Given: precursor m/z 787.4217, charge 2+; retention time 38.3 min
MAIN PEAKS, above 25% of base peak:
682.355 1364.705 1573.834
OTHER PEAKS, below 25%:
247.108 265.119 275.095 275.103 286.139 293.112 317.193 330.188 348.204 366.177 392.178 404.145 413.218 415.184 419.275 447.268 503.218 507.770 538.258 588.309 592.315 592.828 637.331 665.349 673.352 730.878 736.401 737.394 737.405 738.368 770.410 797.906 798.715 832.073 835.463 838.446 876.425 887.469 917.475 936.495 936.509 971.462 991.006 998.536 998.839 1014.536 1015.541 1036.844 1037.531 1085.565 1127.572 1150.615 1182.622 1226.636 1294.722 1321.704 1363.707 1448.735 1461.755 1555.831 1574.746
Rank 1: LPHVEYVVVFTDR (confident)
Formula: C74H112N18O20
Theoretical neutral mass: 1572.8300 Da
Precursor mass error: -0.7 ppm
Matched intensity: 51%
Bonds covered: 9 of 12
Source protein: 3-methylmercaptopropionyl-CoA ligase (CCNA_00970, A0A0H3C895)
Species: Caulobacter vibrioides
Precursor neutral mass: 1572.829 Da
Order taken from the database: F10-R13
Identified fragments: {"330.19": "b3-H2O", "348.20": "b3", "366.18": "internal-HVE", "419.28": "a4", "447.27": "b4", "538.26": "y4", "637.33": "y5", "673.35": "y11-H2O++", "682.36": "y11++", "730.88": "y12++", "736.40": "y6", "835.46": "y7", "838.45": "b7", "998.54": "y8", "1127.57": "y9", "1226.64": "y10", "1363.71": "y11", "1573.83": "precursor"}

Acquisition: The sample was sourced from Caulobacter vibrioides NA1000. Protein cleavage by trypsin. Instrument for these spectra: timsTOF Pro.